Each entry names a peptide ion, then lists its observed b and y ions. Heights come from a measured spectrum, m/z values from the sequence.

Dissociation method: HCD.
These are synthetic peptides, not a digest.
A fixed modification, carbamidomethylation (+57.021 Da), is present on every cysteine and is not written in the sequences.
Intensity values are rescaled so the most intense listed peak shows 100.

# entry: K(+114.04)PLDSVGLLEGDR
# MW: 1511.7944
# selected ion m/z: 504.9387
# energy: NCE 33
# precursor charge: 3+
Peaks
Mz 175.119 Int 17.0 <y1>
Mz 290.146 Int 2.0 <y2>
Mz 295.151 Int 9.0 <y5++>
Mz 328.174 Int 1.0 <b5++>
Mz 340.198 Int 3.0 <b2>
Mz 347.167 Int 53.0 <y3>
Mz 406.219 Int 1.0 <b7++>
Mz 453.282 Int 5.0 <b3>
Mz 462.761 Int 1.0 <b8++>
Mz 476.210 Int 100.0 <y4>
Mz 568.309 Int 7.0 <b4>
Mz 589.294 Int 86.0 <y5>
Mz 655.341 Int 31.0 <b5>
Mz 702.378 Int 9.0 <y6>
Mz 754.409 Int 11.0 <b6>
Mz 759.400 Int 43.0 <y7>
Mz 811.431 Int 48.0 <b7>
Mz 924.515 Int 28.0 <b8>
Mz 1037.599 Int 1.0 <b9>
//

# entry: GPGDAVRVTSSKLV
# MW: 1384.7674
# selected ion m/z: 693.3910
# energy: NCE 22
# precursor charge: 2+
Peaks
Mz 231.170 Int 4.0 <y2>
Mz 327.130 Int 3.0 <b4>
Mz 359.265 Int 2.0 <y3>
Mz 530.330 Int 4.0 <y10++>
Mz 533.329 Int 3.0 <y5>
Mz 578.309 Int 49.0 <b12++>
Mz 634.377 Int 2.0 <y6>
Mz 634.852 Int 100.0 <b13++>
Mz 752.405 Int 2.0 <b8>
Mz 853.453 Int 3.0 <b9>
Mz 889.547 Int 2.0 <y8>
Mz 940.485 Int 3.0 <b10>
Mz 1027.517 Int 5.0 <b11>
Mz 1059.652 Int 1.0 <y10>
Mz 1155.612 Int 5.0 <b12>
//

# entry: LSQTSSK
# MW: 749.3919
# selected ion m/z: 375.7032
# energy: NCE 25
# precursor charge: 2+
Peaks
Mz 147.113 Int 3.0 <y1>
Mz 201.123 Int 20.0 <b2>
Mz 234.145 Int 3.0 <y2>
Mz 275.645 Int 4.0 <y5++>
Mz 319.161 Int 3.0 <y6++>
Mz 321.177 Int 6.0 <y3>
Mz 422.225 Int 16.0 <y4>
Mz 550.283 Int 40.0 <y5>
Mz 637.315 Int 100.0 <y6>
//

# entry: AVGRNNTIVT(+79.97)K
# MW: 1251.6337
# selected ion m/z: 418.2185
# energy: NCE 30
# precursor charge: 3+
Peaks
Mz 147.113 Int 84.0 <y1>
Mz 171.113 Int 100.0 <b2>
Mz 328.127 Int 8.0 <y2>
Mz 357.188 Int 16.0 <b7++>
Mz 427.195 Int 15.0 <y3>
Mz 498.278 Int 14.0 <b5>
Mz 540.279 Int 34.0 <y4>
Mz 541.771 Int 41.0 <y9++>
Mz 591.306 Int 10.0 <y10++>
Mz 612.321 Int 55.0 <b6>
Mz 713.369 Int 34.0 <b7>
//

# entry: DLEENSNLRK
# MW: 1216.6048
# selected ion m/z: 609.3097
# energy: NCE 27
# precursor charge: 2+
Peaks
Mz 147.113 Int 11.0 <y1>
Mz 229.118 Int 85.0 <b2>
Mz 303.214 Int 14.0 <y2>
Mz 358.161 Int 39.0 <b3>
Mz 366.212 Int 6.0 <y6++>
Mz 416.298 Int 7.0 <y3>
Mz 430.733 Int 27.0 <y7++>
Mz 487.203 Int 12.0 <b4>
Mz 495.254 Int 100.0 <y8++>
Mz 530.341 Int 12.0 <y4>
Mz 536.257 Int 3.0 <b9++>
Mz 551.796 Int 68.0 <y9++>
Mz 617.373 Int 30.0 <y5>
Mz 688.278 Int 3.0 <b6>
Mz 731.416 Int 53.0 <y6>
Mz 860.458 Int 55.0 <y7>
Mz 915.405 Int 2.0 <b8>
Mz 989.501 Int 46.0 <y8>
Mz 1071.506 Int 7.0 <b9>
//

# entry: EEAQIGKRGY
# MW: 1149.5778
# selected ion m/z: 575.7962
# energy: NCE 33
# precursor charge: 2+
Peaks
Mz 239.103 Int 1.0 <y2>
Mz 259.092 Int 25.0 <b2>
Mz 330.130 Int 8.0 <b3>
Mz 347.206 Int 3.0 <y6++>
Mz 395.204 Int 11.0 <y3>
Mz 411.235 Int 6.0 <y7++>
Mz 446.754 Int 44.0 <y8++>
Mz 456.749 Int 2.0 <b8++>
Mz 458.188 Int 12.0 <b4>
Mz 485.259 Int 10.0 <b9++>
Mz 511.275 Int 12.0 <y9++>
Mz 523.299 Int 9.0 <y4>
Mz 571.272 Int 2.0 <b5>
Mz 580.320 Int 100.0 <y5>
Mz 693.404 Int 52.0 <y6>
Mz 821.463 Int 20.0 <y7>
Mz 892.500 Int 25.0 <y8>
Mz 1021.543 Int 1.0 <y9>
//

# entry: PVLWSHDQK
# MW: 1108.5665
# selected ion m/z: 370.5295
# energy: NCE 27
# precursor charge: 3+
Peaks
Mz 147.113 Int 21.0 <y1>
Mz 197.128 Int 71.0 <b2>
Mz 264.132 Int 10.0 <y4++>
Mz 275.171 Int 47.0 <y2>
Mz 307.648 Int 5.0 <y5++>
Mz 310.213 Int 20.0 <b3>
Mz 360.695 Int 7.0 <b6++>
Mz 390.198 Int 32.0 <y3>
Mz 400.688 Int 37.0 <y6++>
Mz 418.208 Int 41.0 <b7++>
Mz 457.230 Int 55.0 <y7++>
Mz 482.238 Int 2.0 <b8++>
Mz 506.764 Int 19.0 <y8++>
Mz 527.257 Int 33.0 <y4>
Mz 583.324 Int 3.0 <b5>
Mz 614.289 Int 100.0 <y5>
Mz 800.369 Int 77.0 <y6>
Mz 913.453 Int 10.0 <y7>
//